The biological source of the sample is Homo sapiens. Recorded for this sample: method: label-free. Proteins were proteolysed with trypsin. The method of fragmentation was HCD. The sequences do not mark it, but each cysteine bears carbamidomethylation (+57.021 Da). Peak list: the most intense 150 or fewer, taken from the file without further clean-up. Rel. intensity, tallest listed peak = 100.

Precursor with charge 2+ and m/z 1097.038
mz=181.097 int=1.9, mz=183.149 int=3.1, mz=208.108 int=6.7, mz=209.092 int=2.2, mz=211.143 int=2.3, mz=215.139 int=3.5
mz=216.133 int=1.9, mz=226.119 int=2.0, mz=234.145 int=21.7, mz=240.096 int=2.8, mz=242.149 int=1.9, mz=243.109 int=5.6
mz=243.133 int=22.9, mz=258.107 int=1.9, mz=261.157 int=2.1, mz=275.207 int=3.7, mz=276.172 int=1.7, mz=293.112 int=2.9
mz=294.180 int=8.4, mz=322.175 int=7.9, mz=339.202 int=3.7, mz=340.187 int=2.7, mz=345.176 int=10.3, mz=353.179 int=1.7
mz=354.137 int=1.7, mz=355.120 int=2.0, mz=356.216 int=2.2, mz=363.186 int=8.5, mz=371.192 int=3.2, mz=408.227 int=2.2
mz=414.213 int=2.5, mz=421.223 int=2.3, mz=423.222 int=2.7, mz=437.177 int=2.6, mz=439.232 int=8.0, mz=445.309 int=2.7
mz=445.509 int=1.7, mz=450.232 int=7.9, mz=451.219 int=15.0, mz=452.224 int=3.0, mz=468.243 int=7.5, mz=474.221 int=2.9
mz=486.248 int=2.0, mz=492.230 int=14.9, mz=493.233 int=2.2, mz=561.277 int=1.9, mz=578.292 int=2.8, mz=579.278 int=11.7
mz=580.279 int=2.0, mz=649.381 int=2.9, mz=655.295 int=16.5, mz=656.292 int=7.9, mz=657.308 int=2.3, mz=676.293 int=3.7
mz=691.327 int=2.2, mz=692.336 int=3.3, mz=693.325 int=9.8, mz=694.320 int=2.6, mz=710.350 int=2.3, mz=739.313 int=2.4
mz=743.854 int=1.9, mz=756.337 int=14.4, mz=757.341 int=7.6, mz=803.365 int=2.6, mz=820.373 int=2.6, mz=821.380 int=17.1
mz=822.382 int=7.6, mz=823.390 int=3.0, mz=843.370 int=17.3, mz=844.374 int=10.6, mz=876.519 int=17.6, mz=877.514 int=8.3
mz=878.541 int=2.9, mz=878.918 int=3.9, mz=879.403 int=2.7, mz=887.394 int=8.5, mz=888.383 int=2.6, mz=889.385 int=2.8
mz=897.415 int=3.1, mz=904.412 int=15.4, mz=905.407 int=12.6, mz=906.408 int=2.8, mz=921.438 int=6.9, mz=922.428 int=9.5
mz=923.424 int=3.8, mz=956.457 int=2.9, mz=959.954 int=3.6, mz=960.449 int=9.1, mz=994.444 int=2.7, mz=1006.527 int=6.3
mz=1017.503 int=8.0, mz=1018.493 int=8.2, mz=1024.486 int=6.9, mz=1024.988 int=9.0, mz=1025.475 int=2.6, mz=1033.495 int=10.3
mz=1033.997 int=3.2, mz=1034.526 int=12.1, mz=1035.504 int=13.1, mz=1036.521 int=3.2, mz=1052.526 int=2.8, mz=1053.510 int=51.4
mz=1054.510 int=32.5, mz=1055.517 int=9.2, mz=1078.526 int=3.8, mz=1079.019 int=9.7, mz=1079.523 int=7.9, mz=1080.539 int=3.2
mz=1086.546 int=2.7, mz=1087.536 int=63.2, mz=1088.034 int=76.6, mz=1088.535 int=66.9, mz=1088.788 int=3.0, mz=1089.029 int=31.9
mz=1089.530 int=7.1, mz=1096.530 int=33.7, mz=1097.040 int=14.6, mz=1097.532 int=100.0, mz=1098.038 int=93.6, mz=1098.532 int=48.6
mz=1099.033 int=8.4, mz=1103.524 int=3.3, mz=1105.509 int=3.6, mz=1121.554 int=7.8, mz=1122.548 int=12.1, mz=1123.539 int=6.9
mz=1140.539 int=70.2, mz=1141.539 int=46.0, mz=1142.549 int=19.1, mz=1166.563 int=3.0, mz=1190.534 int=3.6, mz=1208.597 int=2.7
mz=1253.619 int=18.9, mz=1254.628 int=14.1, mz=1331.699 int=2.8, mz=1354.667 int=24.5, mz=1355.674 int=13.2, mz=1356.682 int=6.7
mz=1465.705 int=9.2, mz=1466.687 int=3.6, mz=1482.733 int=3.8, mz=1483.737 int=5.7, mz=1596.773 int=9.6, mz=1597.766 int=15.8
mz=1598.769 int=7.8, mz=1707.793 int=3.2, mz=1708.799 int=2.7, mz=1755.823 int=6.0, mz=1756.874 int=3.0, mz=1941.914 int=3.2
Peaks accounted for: {"183.149": "PL-28 internal", "208.108": "b2-18", "209.092": "b2-17", "211.143": "PL internal", "215.139": "TI internal", "216.133": "y2-18", "226.119": "b2", "234.145": "y2", "240.096": "EQ-18 internal", "243.109": "QN internal", "243.133": "LE internal", "258.107": "EQ internal", "293.112": "YE internal", "322.175": "b3-17", "339.202": "b3", "340.187": "PLE internal", "345.176": "y3-18", "353.179": "LEQ-18 internal", "363.186": "y3", "371.192": "LEQ internal", "450.232": "b4-18", "451.219": "b4-17", "452.224": "b4-17 isotope", "468.243": "b4", "474.221": "y4-18", "492.230": "y4", "493.233": "y4 isotope", "578.292": "b5-18", "579.278": "b5-17", "580.279": "b5-17 isotope", "655.295": "y5", "691.327": "PLSTYE internal", "692.336": "b6-18", "693.325": "b6-17", "710.350": "b6", "739.313": "y6-17", "756.337": "y6", "757.341": "y6 isotope", "821.380": "b7-17", "822.382": "b7-17 isotope", "823.390": "b7-17 2nd isotope", "843.370": "y7", "844.374": "y7 isotope", "921.438": "b8-18", "922.428": "b8-17", "923.424": "b8-17 isotope", "956.457": "y8", "1034.526": "b9-18", "1035.504": "b9-17", "1052.526": "b9", "1053.510": "y9", "1054.510": "y9 isotope", "1055.517": "y9 2nd isotope", "1087.536": "prec-18(2+)", "1088.034": "prec-18(2+) isotope", "1088.535": "prec-18(2+) 2nd isotope", "1089.029": "prec-18(2+) 3rd isotope", "1121.554": "b10-18", "1122.548": "b10-17", "1140.539": "y10", "1141.539": "y10 isotope", "1142.549": "y10 2nd isotope", "1253.619": "y11", "1254.628": "y11 isotope", "1331.699": "b12-18", "1354.667": "y12", "1355.674": "y12 isotope", "1356.682": "y12 2nd isotope", "1465.705": "y13-17", "1482.733": "y13", "1483.737": "y13 isotope", "1596.773": "y14", "1597.766": "y14 isotope", "1598.769": "y14 2nd isotope", "1707.793": "y15-17", "1708.799": "y15-17 isotope", "1941.914": "b17-17"}
Sequences that fit:
1) QPLEQNQTISPLSTYEESK with an M+1 precursor: 90%
PTMs: none
Monoisotopic mass: 2191.0645 Da
Protein's organism: Homo sapiens
Measured neutral mass: 2192.061 Da (M+1 peak)
Order taken from the database: Q1-P2, S18-K19